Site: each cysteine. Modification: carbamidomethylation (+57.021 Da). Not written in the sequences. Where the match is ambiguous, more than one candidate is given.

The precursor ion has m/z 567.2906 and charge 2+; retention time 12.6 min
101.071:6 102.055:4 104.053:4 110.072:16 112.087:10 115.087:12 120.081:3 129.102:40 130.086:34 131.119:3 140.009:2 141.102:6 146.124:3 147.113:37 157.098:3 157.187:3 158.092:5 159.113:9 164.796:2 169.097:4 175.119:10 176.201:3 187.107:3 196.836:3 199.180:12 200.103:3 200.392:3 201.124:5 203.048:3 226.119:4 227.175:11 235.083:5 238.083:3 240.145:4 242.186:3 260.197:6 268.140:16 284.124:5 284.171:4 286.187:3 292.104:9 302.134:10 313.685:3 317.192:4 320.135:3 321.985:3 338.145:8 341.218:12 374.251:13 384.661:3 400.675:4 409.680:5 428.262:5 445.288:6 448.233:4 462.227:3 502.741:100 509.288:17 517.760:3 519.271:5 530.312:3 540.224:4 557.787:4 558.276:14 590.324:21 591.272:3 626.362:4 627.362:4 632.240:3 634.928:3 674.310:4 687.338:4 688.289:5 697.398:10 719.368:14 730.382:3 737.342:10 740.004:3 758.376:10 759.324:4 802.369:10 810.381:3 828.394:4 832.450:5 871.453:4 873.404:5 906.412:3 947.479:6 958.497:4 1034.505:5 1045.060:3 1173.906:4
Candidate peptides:
1) VSDLESEARK - 0.90
Modifications: none | Molecular formula: C46H80N14O19 | Protein: Laminin subunit gamma-1 (Lamc1, P02468) | Species: Mus musculus | Precursor neutral mass: 1132.567 Da
Fragment matches:
| m/z | ion |
|---|---|
| 147.113 | y(1) |
| 374.251 | y(3) |
| 590.324 | y(5) |
| 719.368 | y(6) |
| 832.450 | y(7) |
| 947.479 | y(8) |
| 1034.505 | y(9) |
| 517.760 | y(9)(2+) |
| 187.107 | b(2) |
| 302.134 | b(3) |
| 129.102 | y(1)-H2O |
| 130.086 | y(1)-NH3 |
| 286.187 | y(2)-NH3 |
| 169.097 | b(2)-H2O |
| 284.124 | b(3)-H2O |
| 159.113 | a(2) |
| 102.055 | immonium E |
| 112.087 | immonium R-NH3 |

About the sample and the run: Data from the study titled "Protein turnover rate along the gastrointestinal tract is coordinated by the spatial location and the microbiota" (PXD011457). Origin (species): Mus musculus. Sample conditions: treatment: germ-free. The protease used was trypsin. The method of fragmentation was HCD.